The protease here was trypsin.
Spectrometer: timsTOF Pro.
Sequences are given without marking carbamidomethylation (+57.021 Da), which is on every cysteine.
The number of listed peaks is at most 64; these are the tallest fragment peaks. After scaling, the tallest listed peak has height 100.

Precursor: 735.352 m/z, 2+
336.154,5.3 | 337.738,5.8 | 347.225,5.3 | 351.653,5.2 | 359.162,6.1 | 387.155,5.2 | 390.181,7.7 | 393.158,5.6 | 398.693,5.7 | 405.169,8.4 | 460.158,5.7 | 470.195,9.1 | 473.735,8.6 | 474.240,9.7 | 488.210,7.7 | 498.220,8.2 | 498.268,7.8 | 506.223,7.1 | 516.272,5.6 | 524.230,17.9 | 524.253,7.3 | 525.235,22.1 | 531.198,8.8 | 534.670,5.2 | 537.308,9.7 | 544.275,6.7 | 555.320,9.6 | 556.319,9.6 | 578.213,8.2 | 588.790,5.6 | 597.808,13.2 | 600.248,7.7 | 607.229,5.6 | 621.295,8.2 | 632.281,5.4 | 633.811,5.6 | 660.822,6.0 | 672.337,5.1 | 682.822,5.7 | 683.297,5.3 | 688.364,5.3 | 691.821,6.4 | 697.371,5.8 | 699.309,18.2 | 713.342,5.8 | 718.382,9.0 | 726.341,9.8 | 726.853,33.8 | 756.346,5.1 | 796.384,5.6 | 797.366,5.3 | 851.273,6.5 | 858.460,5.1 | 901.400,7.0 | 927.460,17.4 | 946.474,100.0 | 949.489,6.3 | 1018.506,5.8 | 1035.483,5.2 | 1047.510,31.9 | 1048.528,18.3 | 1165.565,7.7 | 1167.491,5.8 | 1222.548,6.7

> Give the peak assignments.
[(347.225, "y3 +VTK"), (555.320, "y5 +HA"), (718.382, "y6 +Y"), (946.474, "y8 +PM"), (1047.510, "y9 +T"), (524.230, "b5"), (1222.548, "b11"), (537.308, "y5-18"), (588.790, "y10-18(2+)"), (405.169, "b4-18"), (506.223, "b5-18"), (726.341, "precursor-18(2+)"), (336.154, "internal TSF")]

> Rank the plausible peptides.
#1 STSFTPMYHAVTK (0.99)

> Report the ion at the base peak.
m/z 946.474 is y8: the last 8 residues (PMYHAVTK), charge 1+.